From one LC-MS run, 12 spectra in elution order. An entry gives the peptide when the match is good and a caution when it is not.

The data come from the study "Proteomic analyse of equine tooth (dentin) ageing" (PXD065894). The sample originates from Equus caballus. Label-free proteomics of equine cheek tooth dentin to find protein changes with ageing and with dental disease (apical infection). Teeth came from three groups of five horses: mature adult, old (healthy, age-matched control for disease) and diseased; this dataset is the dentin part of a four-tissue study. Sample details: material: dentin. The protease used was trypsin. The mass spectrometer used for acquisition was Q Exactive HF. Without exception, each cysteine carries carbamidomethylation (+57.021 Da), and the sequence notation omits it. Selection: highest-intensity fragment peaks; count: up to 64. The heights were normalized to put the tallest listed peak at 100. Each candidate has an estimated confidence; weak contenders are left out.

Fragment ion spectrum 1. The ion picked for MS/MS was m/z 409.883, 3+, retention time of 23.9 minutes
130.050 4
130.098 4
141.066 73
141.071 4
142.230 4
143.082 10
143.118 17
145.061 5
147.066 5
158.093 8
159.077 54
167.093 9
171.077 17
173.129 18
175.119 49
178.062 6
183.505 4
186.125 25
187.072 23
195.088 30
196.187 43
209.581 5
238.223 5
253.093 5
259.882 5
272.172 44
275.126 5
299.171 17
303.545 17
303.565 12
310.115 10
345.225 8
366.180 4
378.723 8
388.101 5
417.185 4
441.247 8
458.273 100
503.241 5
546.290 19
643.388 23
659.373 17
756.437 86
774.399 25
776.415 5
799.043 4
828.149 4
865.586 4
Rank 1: GEDGLP[Oxidation]GKP[Oxidation]GLR, probability 75%
Fragment assignments: 143.082: internal-P[Oxidation]G-CO, 158.093: y1-NH3, 159.077: a2, 171.077: internal-P[Oxidation]G, 175.119: y1, 186.125: internal-GK, 187.072: b2, 299.171: internal-P[Oxidation]GK, 345.225: y3, 378.723: y7^2, 441.247: y4-NH3, 458.273: y4, 643.388: y6, 756.437: y7

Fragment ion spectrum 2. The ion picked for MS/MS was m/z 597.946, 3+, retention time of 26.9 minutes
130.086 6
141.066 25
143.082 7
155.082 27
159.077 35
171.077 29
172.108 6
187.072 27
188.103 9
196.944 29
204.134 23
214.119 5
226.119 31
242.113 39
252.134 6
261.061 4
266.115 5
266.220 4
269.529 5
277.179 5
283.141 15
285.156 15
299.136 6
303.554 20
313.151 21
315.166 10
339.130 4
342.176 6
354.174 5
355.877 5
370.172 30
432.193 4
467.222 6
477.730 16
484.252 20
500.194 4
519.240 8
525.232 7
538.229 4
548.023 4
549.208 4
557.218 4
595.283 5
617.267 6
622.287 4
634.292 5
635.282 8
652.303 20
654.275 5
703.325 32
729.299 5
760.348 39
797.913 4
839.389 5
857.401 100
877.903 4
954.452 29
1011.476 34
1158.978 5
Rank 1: GPSGP[Oxidation]QGPSGPPGP[Oxidation]AGEEGK, probability 35%; else GPSGPQGP[Oxidation]SGPPGP[Oxidation]AGEEGK, probability 35%
Fragment assignments under the best match: 130.086: y1-NH3, 143.082: internal-GP[Oxidation]-CO, 155.082: b2, 159.077: internal-GE-CO, 171.077: internal-GP[Oxidation], 187.072: internal-GE, 204.134: y2, 214.119: a3, 242.113: b3, 252.134: internal-GPP, 283.141: internal-QGP, 299.136: b4, 315.166: y3-H2O, 370.172: internal-QGPS, 477.730: y10^2, 519.240: y5, 525.232: internal-PGP[Oxidation]AGE, 557.218: internal-P[Oxidation]AGEEG, 703.325: y7, 760.348: y8, 839.389: y9-H2O, 857.401: y9, 954.452: y10, 1011.476: y11

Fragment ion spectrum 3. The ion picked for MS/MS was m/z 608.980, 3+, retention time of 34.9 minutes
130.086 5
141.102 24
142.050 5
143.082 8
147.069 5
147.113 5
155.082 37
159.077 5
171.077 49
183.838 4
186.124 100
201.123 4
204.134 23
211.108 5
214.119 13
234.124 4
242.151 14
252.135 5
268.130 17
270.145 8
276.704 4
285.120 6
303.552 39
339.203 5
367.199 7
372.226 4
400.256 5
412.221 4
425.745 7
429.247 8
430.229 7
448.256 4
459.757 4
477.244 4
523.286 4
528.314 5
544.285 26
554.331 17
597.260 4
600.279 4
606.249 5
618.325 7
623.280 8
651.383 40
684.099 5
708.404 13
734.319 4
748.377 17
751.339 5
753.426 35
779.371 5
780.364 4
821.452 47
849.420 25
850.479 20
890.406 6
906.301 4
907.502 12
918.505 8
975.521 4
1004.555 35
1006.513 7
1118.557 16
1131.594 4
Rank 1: VGPP[Oxidation]GPSGNAGPP[Oxidation]GPPGPVGK, probability 35%; else VGP[Oxidation]PGPSGNAGPP[Oxidation]GPPGPVGK, probability 35%
Fragment assignments under the best match: 130.086: y1-NH3, 147.113: y1, 186.124: y2-H2O, 204.134: y2, 252.135: internal-GPP, 268.130: internal-GPP[Oxidation], 339.203: a4, 367.199: b4, 400.256: y4, 448.256: internal-PPGPV, 459.757: y10^2, 554.331: y6, 651.383: y7, 708.404: y8, 779.371: b9, 821.452: y9, 890.406: b11-NH3, 918.505: y10, 975.521: y11

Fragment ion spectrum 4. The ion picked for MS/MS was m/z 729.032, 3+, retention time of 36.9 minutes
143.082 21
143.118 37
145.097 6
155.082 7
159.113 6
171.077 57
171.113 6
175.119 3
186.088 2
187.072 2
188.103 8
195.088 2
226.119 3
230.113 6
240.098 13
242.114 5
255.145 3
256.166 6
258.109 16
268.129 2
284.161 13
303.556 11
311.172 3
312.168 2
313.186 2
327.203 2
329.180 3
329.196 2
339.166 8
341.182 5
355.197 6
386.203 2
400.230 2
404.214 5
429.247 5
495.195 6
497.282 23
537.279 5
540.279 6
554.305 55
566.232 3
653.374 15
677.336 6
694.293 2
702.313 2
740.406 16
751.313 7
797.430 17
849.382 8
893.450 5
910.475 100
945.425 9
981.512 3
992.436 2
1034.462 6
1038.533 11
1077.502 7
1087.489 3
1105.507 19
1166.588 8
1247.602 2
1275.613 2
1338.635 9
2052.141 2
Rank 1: GLP[Oxidation]GLAGQHGDQGAP[Oxidation]GSVGPAGPR, probability 90%
Order taken from the database: G1-L2, L5-H9, G10-D11, G22-P23
Fragment assignments: 143.082: internal-P[Oxidation]G-CO, 143.118: a2, 155.082: internal-GP, 171.077: internal-P[Oxidation]G, 171.113: b2, 175.119: y1, 186.088: internal-GQ, 195.088: internal-HG, 226.119: internal-GPA, 240.098: internal-P[Oxidation]GS-H2O, 242.114: internal-GAP[Oxidation], 255.145: y2-NH3, 256.166: a3, 258.109: internal-P[Oxidation]GS, 284.161: b3, 312.168: y3-NH3, 313.186: a4, 329.196: y3, 341.182: b4, 355.197: internal-P[Oxidation]GLA, 400.230: y4, 497.282: y5, 537.279: y6-NH3, 540.279: internal-P[Oxidation]GLAGQ, 554.305: y6, 653.374: y7, 740.406: y8, 797.430: y9, 893.450: y10-NH3, 910.475: y10, 981.512: y11, 1038.533: y12, 1166.588: y13, 1275.613: b14, 1338.635: y15

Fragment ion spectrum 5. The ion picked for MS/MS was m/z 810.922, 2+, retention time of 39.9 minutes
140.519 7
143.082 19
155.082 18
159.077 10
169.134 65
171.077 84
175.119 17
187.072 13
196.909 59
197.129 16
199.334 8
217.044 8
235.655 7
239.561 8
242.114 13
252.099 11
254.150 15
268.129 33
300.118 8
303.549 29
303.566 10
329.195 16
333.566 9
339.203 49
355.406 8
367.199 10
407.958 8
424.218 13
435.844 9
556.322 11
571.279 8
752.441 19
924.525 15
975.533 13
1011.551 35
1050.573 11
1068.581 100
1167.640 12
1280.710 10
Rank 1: GEP[Oxidation]GPVGSVGP[Oxidation]VGAVGPR, probability 70%
Fragment assignments: 159.077: a2, 175.119: y1, 187.072: b2, 254.150: internal-GPV, 268.129: internal-P[Oxidation]GP, 300.118: b3, 329.195: y3, 367.199: internal-P[Oxidation]GPV, 424.218: internal-P[Oxidation]GPVG, 556.322: y6, 924.525: y10, 1011.551: y11, 1050.573: y12-H2O, 1068.581: y12, 1167.640: y13

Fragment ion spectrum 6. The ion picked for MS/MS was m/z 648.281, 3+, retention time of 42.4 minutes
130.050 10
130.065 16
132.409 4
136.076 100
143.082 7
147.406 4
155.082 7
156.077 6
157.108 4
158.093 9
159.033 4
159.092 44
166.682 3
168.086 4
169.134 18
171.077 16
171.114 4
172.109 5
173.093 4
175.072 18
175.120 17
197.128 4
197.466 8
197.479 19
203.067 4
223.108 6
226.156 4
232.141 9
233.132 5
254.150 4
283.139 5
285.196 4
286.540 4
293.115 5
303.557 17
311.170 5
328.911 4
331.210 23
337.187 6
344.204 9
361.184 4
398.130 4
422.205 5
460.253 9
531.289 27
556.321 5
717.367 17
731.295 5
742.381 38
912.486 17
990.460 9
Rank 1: DSYEGERN[Deamidated]GSEWAEVGR via the M+1 peak, probability 90%
Order taken from the database: D1-S2, Y3-N8, G9-E11
Fragment assignments: 136.076: imm. Y, 157.108: y1-H2O, 158.093: y1-NH3, 159.092: imm. W, 175.072: a2, 175.120: y1, 203.067: b2, 232.141: y2, 293.115: internal-YE, 331.210: y3, 460.253: y4, 531.289: y5, 717.367: y6, 990.460: y9

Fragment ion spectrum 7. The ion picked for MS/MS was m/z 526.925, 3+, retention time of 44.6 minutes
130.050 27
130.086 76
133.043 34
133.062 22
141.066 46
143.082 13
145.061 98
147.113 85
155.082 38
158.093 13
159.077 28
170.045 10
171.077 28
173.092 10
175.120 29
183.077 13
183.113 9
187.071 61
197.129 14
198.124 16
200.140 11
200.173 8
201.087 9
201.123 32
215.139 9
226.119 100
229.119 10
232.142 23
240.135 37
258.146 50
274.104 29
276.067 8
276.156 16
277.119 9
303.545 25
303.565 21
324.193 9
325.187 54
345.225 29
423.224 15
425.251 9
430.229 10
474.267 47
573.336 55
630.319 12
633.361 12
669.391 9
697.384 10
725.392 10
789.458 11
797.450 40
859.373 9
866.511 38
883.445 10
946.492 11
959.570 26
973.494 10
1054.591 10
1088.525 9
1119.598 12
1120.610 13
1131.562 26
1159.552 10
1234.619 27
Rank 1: SGEADCGLRPLFEK, probability 99%
Peptide ends: one end was not made by the enzyme; Order taken from the database: S1-G2, G7-L8, P10-L11
Fragment assignments: 130.086: y1-NH3, 133.043: imm. C(cam), 145.061: b2, 147.113: y1, 258.146: y2-H2O, 274.104: b3, 276.156: y2, 423.224: y3, 633.361: y5, 789.458: y6, 959.570: y8, 1119.598: y9, 1120.610: y9 13C, 1234.619: y10

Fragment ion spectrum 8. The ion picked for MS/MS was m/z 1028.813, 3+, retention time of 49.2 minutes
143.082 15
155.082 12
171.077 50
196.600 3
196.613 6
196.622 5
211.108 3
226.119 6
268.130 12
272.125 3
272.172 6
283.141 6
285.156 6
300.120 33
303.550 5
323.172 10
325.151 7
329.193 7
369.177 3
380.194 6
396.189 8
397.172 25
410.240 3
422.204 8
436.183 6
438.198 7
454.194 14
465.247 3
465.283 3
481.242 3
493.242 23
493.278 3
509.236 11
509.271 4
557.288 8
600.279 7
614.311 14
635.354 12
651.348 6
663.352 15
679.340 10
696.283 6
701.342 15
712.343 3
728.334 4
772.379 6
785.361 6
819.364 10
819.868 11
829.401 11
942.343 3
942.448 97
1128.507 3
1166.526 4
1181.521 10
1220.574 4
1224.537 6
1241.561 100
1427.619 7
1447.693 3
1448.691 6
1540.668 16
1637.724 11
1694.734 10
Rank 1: GLP[Oxidation]GPPGAP[Oxidation]GPQGFQGPP[Oxidation]GEP[Oxidation]GEP[Oxidation]GASGPMGPR, probability 15%; else GLP[Oxidation]GPP[Oxidation]GAPGPQGFQGPP[Oxidation]GEP[Oxidation]GEP[Oxidation]GASGPMGPR, probability 15%
Fragment assignments under the best match: 143.082: internal-P[Oxidation]G-CO, 155.082: internal-GP, 171.077: internal-P[Oxidation]G, 211.108: internal-PP[Oxidation], 226.119: internal-PQ, 268.130: internal-P[Oxidation]GP, 272.172: y2, 283.141: internal-GPQ, 300.120: internal-P[Oxidation]GE, 323.172: b4-H2O, 325.151: internal-GPP[Oxidation]G, 329.193: y3, 396.189: internal-P[Oxidation]GPQ, 397.172: internal-PP[Oxidation]GE, 422.204: internal-P[Oxidation]GPPG, 493.242: internal-P[Oxidation]GPPGA, 557.288: y5, 600.279: internal-P[Oxidation]GPQGF, 614.311: y6, 635.354: a8, 663.352: b8, 701.342: y7, 772.379: y8, 819.364: y17^2, 819.868: y17^2 13C, 829.401: y9, 942.448: y10, 1128.507: y12, 1224.537: y13-NH3, 1241.561: y13, 1427.619: y15, 1447.693: b16, 1540.668: y16, 1637.724: y17, 1694.734: y18

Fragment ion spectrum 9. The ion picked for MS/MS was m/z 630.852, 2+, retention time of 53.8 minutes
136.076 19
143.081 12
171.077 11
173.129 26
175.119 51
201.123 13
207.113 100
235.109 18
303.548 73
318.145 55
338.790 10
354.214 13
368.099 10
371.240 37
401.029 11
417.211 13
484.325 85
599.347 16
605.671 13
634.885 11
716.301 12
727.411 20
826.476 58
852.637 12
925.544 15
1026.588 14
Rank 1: SFTVVQDIPVR, probability 99%
Peptide ends: one end was not made by the enzyme; Order taken from the database: S1-F2, P9-V10
Fragment assignments: 173.129: internal-TV-CO, 175.119: y1, 201.123: internal-TV, 207.113: a2, 235.109: b2, 318.145: b3-H2O, 354.214: y3-NH3, 371.240: y3, 417.211: b4-H2O, 484.325: y4, 599.347: y5, 727.411: y6, 826.476: y7, 925.544: y8, 1026.588: y9

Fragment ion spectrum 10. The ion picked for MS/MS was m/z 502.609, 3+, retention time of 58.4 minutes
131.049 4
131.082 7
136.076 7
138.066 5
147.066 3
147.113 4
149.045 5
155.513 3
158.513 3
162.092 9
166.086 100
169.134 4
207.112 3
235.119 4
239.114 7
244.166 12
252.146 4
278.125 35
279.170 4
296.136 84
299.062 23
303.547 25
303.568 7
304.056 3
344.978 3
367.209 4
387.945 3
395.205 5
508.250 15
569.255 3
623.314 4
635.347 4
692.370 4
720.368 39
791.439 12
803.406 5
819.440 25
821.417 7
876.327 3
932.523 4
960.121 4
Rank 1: SAHPVLDTHGVIIF, probability 90%
Peptide ends: one end was not made by the enzyme; Order taken from the database: S1-H3, P4-D7, H9-G10, V11-I12
Fragment assignments: 131.082: a2, 166.086: y1, 235.119: internal-HP, 239.114: internal-TH, 278.125: b3-H2O, 279.170: y2, 296.136: b3, 395.205: internal-THGV, 508.250: b10^2, 692.370: a7, 720.368: b7, 803.406: b8-H2O, 821.417: b8

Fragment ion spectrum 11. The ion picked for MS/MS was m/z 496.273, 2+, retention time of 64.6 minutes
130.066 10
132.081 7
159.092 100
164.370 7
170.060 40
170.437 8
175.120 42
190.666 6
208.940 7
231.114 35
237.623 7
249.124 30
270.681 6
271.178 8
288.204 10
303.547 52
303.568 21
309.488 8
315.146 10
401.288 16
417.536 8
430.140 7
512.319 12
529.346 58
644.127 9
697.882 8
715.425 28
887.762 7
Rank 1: EFWQLLR, probability 99%
Order taken from the database: E1-F2
Fragment assignments: 159.092: imm. W, 175.120: y1, 249.124: a2, 271.178: y2-NH3, 288.204: y2, 315.146: internal-WQ, 401.288: y3, 512.319: y4-NH3, 529.346: y4, 715.425: y5

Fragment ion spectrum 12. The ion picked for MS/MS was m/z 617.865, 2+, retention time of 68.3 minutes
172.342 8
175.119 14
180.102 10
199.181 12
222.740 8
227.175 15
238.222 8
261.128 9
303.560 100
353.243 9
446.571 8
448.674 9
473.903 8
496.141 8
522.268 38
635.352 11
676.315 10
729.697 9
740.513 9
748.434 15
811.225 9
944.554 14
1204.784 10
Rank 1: LLLM[Oxidation]LLPSYR, probability 99%
Peptide ends: one end was not made by the enzyme; Order taken from the database: L3-M4, P7-Y9
Fragment assignments: 175.119: y1, 199.181: a2, 227.175: b2, 522.268: y4, 635.352: y5, 748.434: y6, 944.554: y8-CH4SO